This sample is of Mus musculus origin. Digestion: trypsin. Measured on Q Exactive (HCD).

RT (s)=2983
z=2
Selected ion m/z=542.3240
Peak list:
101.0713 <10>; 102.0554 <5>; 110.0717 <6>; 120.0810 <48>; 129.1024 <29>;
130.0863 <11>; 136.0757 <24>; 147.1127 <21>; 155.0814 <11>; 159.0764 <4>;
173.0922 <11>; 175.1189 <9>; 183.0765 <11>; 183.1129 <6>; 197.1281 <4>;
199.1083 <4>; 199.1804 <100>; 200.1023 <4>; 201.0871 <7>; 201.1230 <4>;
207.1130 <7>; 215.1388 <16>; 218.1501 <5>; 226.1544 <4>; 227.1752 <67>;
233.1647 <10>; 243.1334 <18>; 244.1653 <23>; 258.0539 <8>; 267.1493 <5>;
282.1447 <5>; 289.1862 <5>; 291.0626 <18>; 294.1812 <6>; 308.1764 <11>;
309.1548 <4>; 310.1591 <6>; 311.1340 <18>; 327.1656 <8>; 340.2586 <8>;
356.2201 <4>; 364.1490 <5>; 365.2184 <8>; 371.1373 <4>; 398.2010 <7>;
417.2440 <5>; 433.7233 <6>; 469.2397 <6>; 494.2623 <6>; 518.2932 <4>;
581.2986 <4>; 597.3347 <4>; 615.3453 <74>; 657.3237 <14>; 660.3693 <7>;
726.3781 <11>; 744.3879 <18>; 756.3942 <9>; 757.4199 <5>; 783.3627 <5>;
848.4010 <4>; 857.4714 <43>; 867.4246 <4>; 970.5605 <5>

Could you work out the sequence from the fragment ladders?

Neutral mass 1082.633 Da (precursor m/z 542.3240, 2+).

The y ions, taken from the C-terminus, build up from water plus a proton (19.018):
y1 147.1127: +128.0949 = K
y2 218.1501: +71.0374 = A
y3 289.1862: +71.0361 = A
y4 417.2440: +128.0578 = Q
y5 518.2932: +101.0492 = T
y6 615.3453: +97.0521 = P
y7 744.3879: +129.0426 = E
y8 857.4714: +113.0835 = L/I
y9 970.5605: +113.0891 = L/I
MH+ - last y ion: 113.08 = L/I

b series (read from the N-terminus; start 1.007, a proton):
b2 227.1752: +226.1679 = maybe L/I + L/I
b3 340.2586: +113.0834 = L/I

The peptide in the match is LLLEPTQAAK, at 1082.634 Da by calculation. These steps cannot tell L from I.

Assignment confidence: 0.99
Identified fragments: [(147.1127, "y1"), (218.1501, "y2"), (289.1862, "y3"), (417.2440, "y4"), (518.2932, "y5"), (615.3453, "y6"), (308.1764, "y6²⁺"), (744.3879, "y7"), (857.4714, "y8"), (970.5605, "y9"), (227.1752, "b2"), (340.2586, "b3"), (129.1024, "y1-H2O"), (130.0863, "y1-NH3"), (201.1230, "y2-NH3"), (597.3347, "y6-H2O"), (726.3781, "y7-H2O"), (199.1804, "a2"), (199.1083, "PT internal"), (200.1023, "QA internal"), (215.1388, "LE-CO internal"), (243.1334, "LE internal"), (309.1548, "PTQ-H2O internal"), (327.1656, "PTQ internal"), (356.2201, "LLE internal"), (398.2010, "PTQA internal"), (469.2397, "PTQAA internal"), (101.0713, "Imm-Q"), (102.0554, "Imm-E")]